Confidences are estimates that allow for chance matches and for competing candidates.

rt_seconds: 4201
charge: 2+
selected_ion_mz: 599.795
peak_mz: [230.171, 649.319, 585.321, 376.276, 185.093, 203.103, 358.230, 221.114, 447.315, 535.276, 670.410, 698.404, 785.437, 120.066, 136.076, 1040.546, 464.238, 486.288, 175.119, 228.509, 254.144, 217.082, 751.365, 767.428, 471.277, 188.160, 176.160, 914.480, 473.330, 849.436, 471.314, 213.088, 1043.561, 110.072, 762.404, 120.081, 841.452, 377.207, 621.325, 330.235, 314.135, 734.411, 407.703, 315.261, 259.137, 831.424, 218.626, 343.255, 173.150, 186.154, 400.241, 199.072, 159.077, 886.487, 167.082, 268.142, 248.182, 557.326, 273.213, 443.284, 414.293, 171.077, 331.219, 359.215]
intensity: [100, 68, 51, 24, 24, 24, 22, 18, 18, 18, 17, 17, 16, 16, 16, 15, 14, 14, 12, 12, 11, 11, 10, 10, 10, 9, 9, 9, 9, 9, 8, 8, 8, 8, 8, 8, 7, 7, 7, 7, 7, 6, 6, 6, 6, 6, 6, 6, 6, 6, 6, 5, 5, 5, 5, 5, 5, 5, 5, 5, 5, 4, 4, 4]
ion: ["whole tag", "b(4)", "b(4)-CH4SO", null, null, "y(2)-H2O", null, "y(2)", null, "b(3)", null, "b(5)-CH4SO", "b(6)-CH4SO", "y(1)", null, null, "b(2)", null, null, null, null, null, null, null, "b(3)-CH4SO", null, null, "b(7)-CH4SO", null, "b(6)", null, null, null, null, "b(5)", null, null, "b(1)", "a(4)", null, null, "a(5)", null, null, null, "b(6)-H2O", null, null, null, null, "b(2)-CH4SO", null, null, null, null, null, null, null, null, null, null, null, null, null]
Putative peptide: [TMT6plex]-M[Oxidation]SANISETT (99%)
Modified residues: a TMT 6/10/11-plex tag on the N-terminus and oxidation on M1 | Calculated mass: 1197.5750 Da | Share of listed intensity explained: 50% | Backbone bonds with an ion: 8 of 8 | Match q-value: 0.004 | Neutral mass: 1197.575 Da | Cleavage: one end was not made by the enzyme | Order not shown by the fragments: none

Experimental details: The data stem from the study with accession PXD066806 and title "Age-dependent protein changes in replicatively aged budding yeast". Material from Saccharomyces cerevisiae was analysed. Conditions of this sample: strain: BY4743 (diploid); material: isolated nuclei. Enzyme used for proteolysis: trypsin. The measurements were made on Q Exactive.